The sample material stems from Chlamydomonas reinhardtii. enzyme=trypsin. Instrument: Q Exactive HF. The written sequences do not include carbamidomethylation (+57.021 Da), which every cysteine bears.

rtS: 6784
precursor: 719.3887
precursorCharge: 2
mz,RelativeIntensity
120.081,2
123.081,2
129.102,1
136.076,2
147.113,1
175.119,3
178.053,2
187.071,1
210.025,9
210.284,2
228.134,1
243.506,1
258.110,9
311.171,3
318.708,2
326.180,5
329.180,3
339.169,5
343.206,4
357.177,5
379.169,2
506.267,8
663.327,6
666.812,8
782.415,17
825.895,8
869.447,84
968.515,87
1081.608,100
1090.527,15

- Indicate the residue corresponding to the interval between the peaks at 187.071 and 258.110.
  The gap is 71.039, which matches alanine (A), residue mass 71.037.

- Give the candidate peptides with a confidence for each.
  EGAVLVSYLYPAR (very strong)

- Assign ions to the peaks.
  1081.608 (y9) | 968.515 (y8) | 869.447 (y7) | 782.415 (y6) | 258.110 (b3) | 506.267 (y4) | 357.177 (b4) | 326.180 (y3-17) | 339.169 (b4-18) | 343.206 (y3) | 329.180 (a4) | 175.119 (y1) | 136.076 (immonium Y) | 187.071 (b2) | 228.134 (int. GAV)

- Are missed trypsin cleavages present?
  Missed cleavages: none.

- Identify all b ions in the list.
  b2, b3 and b4.